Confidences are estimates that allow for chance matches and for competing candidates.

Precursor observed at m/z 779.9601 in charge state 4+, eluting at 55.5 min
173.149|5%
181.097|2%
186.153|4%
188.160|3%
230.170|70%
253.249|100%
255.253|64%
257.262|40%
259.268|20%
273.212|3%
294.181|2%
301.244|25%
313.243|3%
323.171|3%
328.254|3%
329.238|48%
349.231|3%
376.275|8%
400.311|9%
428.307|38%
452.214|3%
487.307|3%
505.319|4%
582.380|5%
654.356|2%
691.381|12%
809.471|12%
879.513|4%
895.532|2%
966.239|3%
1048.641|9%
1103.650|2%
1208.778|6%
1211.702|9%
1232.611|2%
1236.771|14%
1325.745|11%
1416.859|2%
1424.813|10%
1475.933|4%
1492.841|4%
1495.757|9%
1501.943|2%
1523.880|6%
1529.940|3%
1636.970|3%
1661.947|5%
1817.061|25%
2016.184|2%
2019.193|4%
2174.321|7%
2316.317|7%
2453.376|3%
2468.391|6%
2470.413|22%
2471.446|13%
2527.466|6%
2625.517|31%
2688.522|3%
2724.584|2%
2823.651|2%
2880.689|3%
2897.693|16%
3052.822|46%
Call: (tmt)-VVPGPAEK(tmt)PM(ox)IVVNYK(tmt)GEEK(tmt), 0.99
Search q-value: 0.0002 | Protein's organism: Pisum sativum | Order not shown by the fragments: P3-G4, P5-E7, P9-M10, G17-E18
Fragment matches: whole tag 230.170, a1 301.244, internal-PGPA 323.171, b1 329.238, y1 376.275, a2 400.311, b2 428.307, internal-PGPAE 452.214, y2-H2O 487.307, y2 505.319, b4 582.380, y4 691.381, internal-PGPAEK(tmt) 809.471, b7 879.513, y5 1048.641, a8 1208.778, y6 1211.702, b8 1236.771, y7 1325.745, b10-CH4SO 1416.859, y8 1424.813, y9 1523.880, b11-CH4SO 1529.940, y10 1636.970, y12-CH4SO 1817.061, y13-CH4SO 2174.321, y16-CH4SO 2471.446, y18-CH4SO 2625.517, y19-CH4SO 2724.584

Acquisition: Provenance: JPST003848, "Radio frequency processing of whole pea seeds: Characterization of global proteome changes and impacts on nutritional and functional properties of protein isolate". Taxonomy: Lathyrus oleraceus subsp. oleraceus. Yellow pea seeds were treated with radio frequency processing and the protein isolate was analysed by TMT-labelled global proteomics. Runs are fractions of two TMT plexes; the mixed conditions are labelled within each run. Sample conditions: material: seed protein isolate. Proteolysis: trypsin. Analysis was carried out on Q Exactive.